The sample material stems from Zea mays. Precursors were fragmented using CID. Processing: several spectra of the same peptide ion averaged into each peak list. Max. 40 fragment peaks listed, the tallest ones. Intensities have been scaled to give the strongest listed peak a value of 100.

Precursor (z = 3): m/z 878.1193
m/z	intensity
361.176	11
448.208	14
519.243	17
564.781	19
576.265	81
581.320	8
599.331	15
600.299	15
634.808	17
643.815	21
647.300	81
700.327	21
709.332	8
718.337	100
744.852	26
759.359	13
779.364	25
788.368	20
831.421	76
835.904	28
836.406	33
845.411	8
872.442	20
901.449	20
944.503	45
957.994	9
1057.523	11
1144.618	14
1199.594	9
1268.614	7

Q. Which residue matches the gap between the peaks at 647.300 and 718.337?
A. Taking the difference yields 71.037, in agreement with alanine (A), residue mass 71.037.

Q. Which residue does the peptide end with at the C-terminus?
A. R, arginine.

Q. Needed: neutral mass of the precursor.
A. M = (m/z − 1.00728) × 3 = 2631.336 Da.

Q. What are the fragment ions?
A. 361.176: y3 | 448.208: y4 | 519.243: y5 | 576.265: y6 | 647.300: y7 | 718.337: y8 | 831.421: y9 | 944.503: y10 | 1144.618: y12 | 599.331: b6 | 759.359: b7 | 872.442: b8 | 1057.523: b10 | 1199.594: b12 | 700.327: y8-H2O | 581.320: b6-H2O | 1268.614: b13-H2O

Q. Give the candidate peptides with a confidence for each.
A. SPVTTLC[Carbamidomethyl]IGQAASMASLLLAAGASGER [99%]

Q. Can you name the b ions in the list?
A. b6, b7, b8, b10 and b12.

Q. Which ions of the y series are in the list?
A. y3, y4, y5, y6, y7, y8, y9, y10 and y12.

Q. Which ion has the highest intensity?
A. For m/z 718.337, the assignment is y8: the last 8 residues (AAGASGER), charge 1+.